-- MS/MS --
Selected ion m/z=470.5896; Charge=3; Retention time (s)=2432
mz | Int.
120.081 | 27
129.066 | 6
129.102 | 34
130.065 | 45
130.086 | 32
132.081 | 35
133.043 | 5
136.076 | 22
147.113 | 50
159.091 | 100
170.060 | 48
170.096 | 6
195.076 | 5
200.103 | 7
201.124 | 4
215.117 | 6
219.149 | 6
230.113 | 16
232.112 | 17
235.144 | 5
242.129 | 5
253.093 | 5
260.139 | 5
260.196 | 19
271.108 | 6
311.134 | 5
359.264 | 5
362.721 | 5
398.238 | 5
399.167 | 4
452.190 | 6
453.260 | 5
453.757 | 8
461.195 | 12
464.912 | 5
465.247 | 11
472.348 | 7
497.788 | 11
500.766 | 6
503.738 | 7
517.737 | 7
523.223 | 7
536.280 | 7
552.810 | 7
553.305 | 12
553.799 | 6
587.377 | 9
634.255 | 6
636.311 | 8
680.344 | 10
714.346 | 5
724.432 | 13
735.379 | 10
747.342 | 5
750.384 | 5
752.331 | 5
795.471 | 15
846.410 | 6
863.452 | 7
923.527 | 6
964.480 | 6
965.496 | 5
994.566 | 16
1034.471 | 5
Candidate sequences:
* WTQAQAHDLVIK (very strong, 99%)
Modified residues: none
Monoisotopic mass: 1408.7463 Da
Error: +0.5 ppm
Intensity explained: 55%
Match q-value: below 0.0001
Protein's organism: Homo sapiens
Residues the ladder does not order: W1-Q3
Marked peaks:
y1 147.113
y2 260.196
y3 359.264
y4 472.348
y5 587.377
y6 724.432
y6++ 362.721
y7 795.471
y7++ 398.238
y8 923.527
y9 994.566
y9++ 497.788
y1-H2O 129.102
y1-NH3 130.086
y8-H2O++ 453.260
y8-NH3++ 453.757
y10-H2O++ 552.810
y10-NH3++ 553.305
b3-NH3 399.167
b8-NH3++ 461.195
b9-NH3 1034.471
b9-NH3++ 517.737
a2 260.139
p-NH3+++ 464.912
internal-QA 200.103
internal-TQ 230.113
internal-HD 253.093
internal-QAHD 452.190
internal-HDLV 465.247
W immonium 159.091

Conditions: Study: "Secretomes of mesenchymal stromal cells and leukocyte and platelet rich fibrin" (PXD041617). The sample was sourced from Homo sapiens. Recorded for this sample: material: L-PRF conditioned medium; extract: conditioned medium, 3 kDa ultrafiltration. Digested with trypsin. Which instrument and fragmentation? LTQ Orbitrap Elite and HCD.